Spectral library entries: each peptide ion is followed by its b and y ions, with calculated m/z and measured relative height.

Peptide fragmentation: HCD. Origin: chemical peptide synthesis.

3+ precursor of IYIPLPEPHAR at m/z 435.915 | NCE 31
175.119   5 [y1]
192.111   1 [y3(2+)]
240.638   10 [y4(2+)]
246.156   2 [y2]
277.155   40 [b2]
353.685   36 [y6(2+)]
383.215   2 [y3]
390.239   2 [b3]
410.227   5 [y7(2+)]
458.754   3 [y8(2+)]
480.268   52 [y4]
487.292   1 [b4]
515.296   1 [y9(2+)]
609.310   5 [y5]
706.363   100 [y6]
819.447   7 [y7]
916.500   9 [y8]

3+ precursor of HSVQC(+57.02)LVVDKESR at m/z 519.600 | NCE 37
175.119   27 [y1]
225.098   20 [b2]
226.616   18 [b4(2+)]
260.148   5 [y4(2+)]
262.151   30 [y2]
306.632   21 [b5(2+)]
317.661   12 [y5(2+)]
324.167   11 [b3]
367.196   8 [y6(2+)]
391.194   16 [y3]
452.225   40 [b4]
519.289   96 [y4]
612.256   70 [b5]
634.315   81 [y5]
648.324   42 [b11(2+)]
710.367   6 [y12(2+)]
725.340   38 [b6]
733.384   100 [y6]
824.408   11 [b7]
832.452   45 [y7]
945.536   17 [y8]
1105.567   10 [y9]

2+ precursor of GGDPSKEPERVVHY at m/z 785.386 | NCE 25
230.077   1 [b3]
319.140   19 [y2]
327.130   1 [b4]
414.162   2 [b5]
418.208   2 [y3]
517.277   1 [y4]
527.252   1 [b10(2+)]
542.257   2 [b6]
576.786   1 [b11(2+)]
578.809   2 [y9(2+)]
622.325   1 [y10(2+)]
626.320   3 [b12(2+)]
670.852   100 [y11(2+)]
673.378   2 [y5]
694.849   39 [b13(2+)]
728.365   3 [y12(2+)]
756.876   1 [y13(2+)]
802.421   1 [y6]
897.395   1 [b9]
899.473   13 [y7]
1028.516   6 [y8]
1053.496   1 [b10]
1152.564   1 [b11]
1156.611   1 [y9]
1243.643   1 [y10]
1251.633   7 [b12]
1340.696   1 [y11]

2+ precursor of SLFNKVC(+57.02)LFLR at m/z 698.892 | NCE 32
175.119   23 [y1]
201.123   45 [b2]
288.203   9 [y2]
348.192   14 [b3]
435.271   14 [y3]
462.235   5 [b4]
468.278   17 [y7(2+)]
525.300   22 [y8(2+)]
548.355   11 [y4]
555.294   2 [b9(2+)]
590.330   18 [b5]
598.834   43 [y9(2+)]
655.376   10 [y10(2+)]
689.398   13 [b6]
708.386   84 [y5]
807.455   100 [y6]
849.429   2 [b7]
935.549   35 [y7]
962.513   3 [b8]
1049.592   46 [y8]
1109.581   2 [b9]
1196.661   29 [y9]
1222.665   2 [b10]

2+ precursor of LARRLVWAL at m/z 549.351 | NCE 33
132.102   10 [y1]
185.128   2 [b2]
203.139   10 [y2]
355.245   6 [b6(2+)]
389.218   5 [y3]
448.285   6 [b7(2+)]
457.290   7 [y7(2+)]
483.803   9 [b8(2+)]
492.809   100 [y8(2+)]
757.472   3 [y6]

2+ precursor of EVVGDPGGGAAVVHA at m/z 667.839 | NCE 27
227.114   6 [y2]
229.118   19 [b2]
326.182   3 [y3]
328.187   8 [b3]
341.188   100 [y8(2+)]
418.225   28 [y10(2+)]
475.738   4 [y11(2+)]
500.235   10 [b5]
553.783   12 [y13(2+)]
603.317   4 [y14(2+)]
623.315   6 [b14(2+)]
835.442   47 [y10]
950.469   5 [y11]
1007.490   13 [y12]
1106.559   7 [y13]

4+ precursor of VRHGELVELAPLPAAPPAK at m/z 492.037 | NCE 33
147.113   11 [y1]
242.150   3 [y5(2+)]
290.154   2 [b5(2+)]
315.203   8 [y3]
326.195   52 [y7(2+)]
346.696   9 [b6(2+)]
396.230   14 [b7(2+)]
412.255   55 [y4]
460.751   100 [b8(2+)]
483.293   14 [y5]
517.293   68 [b9(2+)]
552.812   34 [b10(2+)]
554.330   13 [y6]
579.300   5 [b5]
601.338   4 [b11(2+)]
651.382   58 [y7]
692.384   8 [b6]
791.452   7 [b7]
861.519   3 [y9]
920.495   19 [b8]
1033.579   3 [b9]
1104.616   8 [b10]

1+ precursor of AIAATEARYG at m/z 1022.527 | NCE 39
185.128   87 [b2]
239.103   29 [y2]
256.166   100 [b3]
327.203   26 [b4]
395.204   17 [y3]
428.250   12 [b5]
466.241   77 [y4]
557.293   8 [b6]
595.283   9 [y5]
628.330   5 [b7]
696.331   5 [y6]
767.368   7 [y7]
784.431   16 [b8]
838.405   4 [y8]

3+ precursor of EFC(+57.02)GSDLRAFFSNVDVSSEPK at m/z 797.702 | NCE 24
147.113   4 [y1]
244.166   37 [y2]
277.118   19 [b2]
437.149   14 [b3]
460.240   9 [y4]
518.729   4 [b9(2+)]
531.259   4 [y10(2+)]
547.272   27 [y5]
604.793   6 [y11(2+)]
646.341   26 [y6]
761.368   98 [y7]
815.870   6 [b14(2+)]
848.439   20 [y15(2+)]
860.436   30 [y8]
905.952   18 [y16(2+)]
949.468   20 [y17(2+)]
974.479   23 [y9]
977.979   100 [y18(2+)]
1057.994   74 [y19(2+)]
1061.511   33 [y10]
1208.579   18 [y11]

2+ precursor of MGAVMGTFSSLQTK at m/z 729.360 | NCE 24
147.113   3 [y1]
189.069   11 [b2]
248.160   9 [y2]
260.106   58 [b3]
359.175   47 [b4]
376.219   6 [y3]
489.303   4 [y4]
490.215   19 [b5]
547.237   4 [b6]
550.276   5 [y10(2+)]
576.335   7 [y5]
599.810   7 [y11(2+)]
635.329   2 [y12(2+)]
648.284   3 [b7]
663.367   18 [y6]
663.840   2 [y13(2+)]
795.353   2 [b8]
810.436   21 [y7]
882.385   1 [b9]
911.483   18 [y8]
968.505   100 [y9]
1099.545   97 [y10]
1198.614   13 [y11]
1210.559   2 [b12]
1269.651   2 [y12]
1311.607   1 [b13]
1326.672   4 [y13]

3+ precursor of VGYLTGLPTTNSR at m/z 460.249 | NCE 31
157.097   7 [b2]
175.119   13 [y1]
262.151   5 [y2]
320.160   20 [b3]
338.175   97 [y6(2+)]
376.194   14 [y3]
477.242   59 [y4]
530.293   36 [y10(2+)]
578.289   78 [y5]
591.314   8 [b6]
675.342   100 [y6]
704.398   8 [b7]
788.426   3 [y7]